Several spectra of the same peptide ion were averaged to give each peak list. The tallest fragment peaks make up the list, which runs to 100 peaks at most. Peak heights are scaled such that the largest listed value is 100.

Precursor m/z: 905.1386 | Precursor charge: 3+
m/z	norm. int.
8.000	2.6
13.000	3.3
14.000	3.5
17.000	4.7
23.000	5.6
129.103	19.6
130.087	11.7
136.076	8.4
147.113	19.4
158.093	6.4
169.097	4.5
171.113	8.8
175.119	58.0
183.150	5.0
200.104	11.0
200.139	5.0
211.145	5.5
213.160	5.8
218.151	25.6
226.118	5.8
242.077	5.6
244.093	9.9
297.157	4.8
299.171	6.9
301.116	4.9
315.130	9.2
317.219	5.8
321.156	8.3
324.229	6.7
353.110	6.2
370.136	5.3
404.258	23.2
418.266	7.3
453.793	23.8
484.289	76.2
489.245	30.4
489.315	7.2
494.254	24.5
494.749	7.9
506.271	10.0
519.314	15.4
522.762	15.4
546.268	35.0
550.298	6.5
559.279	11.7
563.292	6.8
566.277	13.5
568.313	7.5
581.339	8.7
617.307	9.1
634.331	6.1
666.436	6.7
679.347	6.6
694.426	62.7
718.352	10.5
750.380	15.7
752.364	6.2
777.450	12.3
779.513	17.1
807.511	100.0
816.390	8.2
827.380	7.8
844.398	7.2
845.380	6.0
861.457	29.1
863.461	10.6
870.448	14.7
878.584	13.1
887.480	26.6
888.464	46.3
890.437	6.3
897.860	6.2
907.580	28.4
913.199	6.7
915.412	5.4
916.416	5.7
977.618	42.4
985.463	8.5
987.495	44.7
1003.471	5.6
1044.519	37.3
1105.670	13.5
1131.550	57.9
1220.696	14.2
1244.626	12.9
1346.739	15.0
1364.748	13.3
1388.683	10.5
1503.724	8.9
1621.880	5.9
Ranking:
1. VRIDPIIVAQDGSLSGPGM[Carbamidomethyl]AC[Carbamidomethyl]TTVAK, probability 99%
PTMs: carbamidomethylation on M19 and carbamidomethylation on C21
Bonds covered: 17 of 25
Source protein: Endolytic peptidoglycan transglycosylase RlpA (rlpA, P10100)
Order taken from the database: V1-D4, G12-S13, L14-G16, P17-M19
Ions assigned: 129.103 = y1-18, 130.087 = y1-17, 147.113 = y1, 171.113 = int. VA, 183.150 = int. PI-28, 200.104 = int. AQ, 200.139 = y2-18, 211.145 = int. PI, 213.160 = int. IV, 218.151 = y2, 244.093 = int. QD, 299.171 = int. VAQ, 301.116 = int. QDG, 315.130 = int. AQD, 317.219 = y3, 324.229 = int. PII, 404.258 = b7^2+, 418.266 = y4, 453.793 = b8^2+, 484.289 = b4, 489.315 = b9^2+, 519.314 = y5, 581.339 = b5, 666.436 = a6, 679.347 = y6, 694.426 = b6, 750.380 = y7, 779.513 = a7, 807.511 = b7, 977.618 = b9, 1105.670 = b10, 1220.696 = b11, 1346.739 = b13-18, 1364.748 = b13, 1621.880 = b16

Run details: The sample originates from Escherichia coli. MS2 fragmentation method: HCD.